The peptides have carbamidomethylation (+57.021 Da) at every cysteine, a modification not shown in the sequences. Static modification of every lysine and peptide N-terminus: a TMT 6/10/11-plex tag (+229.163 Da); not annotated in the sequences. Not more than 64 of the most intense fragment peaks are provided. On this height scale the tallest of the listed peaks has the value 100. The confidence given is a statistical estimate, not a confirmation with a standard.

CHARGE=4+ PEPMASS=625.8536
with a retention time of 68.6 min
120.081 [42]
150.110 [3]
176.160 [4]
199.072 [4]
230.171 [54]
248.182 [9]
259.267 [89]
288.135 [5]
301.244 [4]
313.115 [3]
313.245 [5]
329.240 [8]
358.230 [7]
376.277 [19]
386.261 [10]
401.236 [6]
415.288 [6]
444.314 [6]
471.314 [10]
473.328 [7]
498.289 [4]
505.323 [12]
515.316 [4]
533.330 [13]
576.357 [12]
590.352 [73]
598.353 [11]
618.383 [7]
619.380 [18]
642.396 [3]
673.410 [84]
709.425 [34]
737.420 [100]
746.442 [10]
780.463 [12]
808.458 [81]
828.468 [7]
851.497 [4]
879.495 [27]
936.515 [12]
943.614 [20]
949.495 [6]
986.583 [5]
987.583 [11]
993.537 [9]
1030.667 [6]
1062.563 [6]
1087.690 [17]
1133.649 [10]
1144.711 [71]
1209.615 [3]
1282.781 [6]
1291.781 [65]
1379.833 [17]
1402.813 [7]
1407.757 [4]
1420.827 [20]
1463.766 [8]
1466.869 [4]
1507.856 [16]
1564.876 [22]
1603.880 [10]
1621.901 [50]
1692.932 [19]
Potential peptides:
1. VGFGFAAGGSEFGGKPAEK [99%]
Calculated mass: 2499.3730 Da
Precursor mass error: +4.9 ppm
Intensity explained: 77%
Cleavages seen: 18 of 18
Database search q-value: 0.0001
Neutral mass: 2499.385 Da
Residues the ladder does not order: none
Peak annotations: b5 737.420, y4 673.410, b6 808.458, b4 590.352, y7 1144.711, y8 1291.781, whole tag 230.171, y12 1621.901, imm F 120.081, a5 709.425, b7 879.495, y11 1564.876, y9 1420.827, y13 1692.932, y1 376.277, internal-FGGK 619.380, y6 1087.690, y10 1507.856, b3 533.330, a6 780.463, y3 576.357, b8 936.515, y2 505.323, b2 386.261, y12-H2O 1603.880, b9 993.537, b1 329.240, y9-H2O 1402.813, b10-H2O 1062.563, y5 1030.667, internal-GK 415.288, a1 301.244, a7 851.497, b3-H2O 515.316, b11 1209.615

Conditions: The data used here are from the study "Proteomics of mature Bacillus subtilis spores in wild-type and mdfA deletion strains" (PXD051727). The material is from Bacillus subtilis PY79. Recorded for this sample: strain: PY79; material: mature spores; extract: high pH reversed-phase peptide fraction; fraction: 6. Digested with trypsin. MS/MS acquired on Orbitrap Fusion.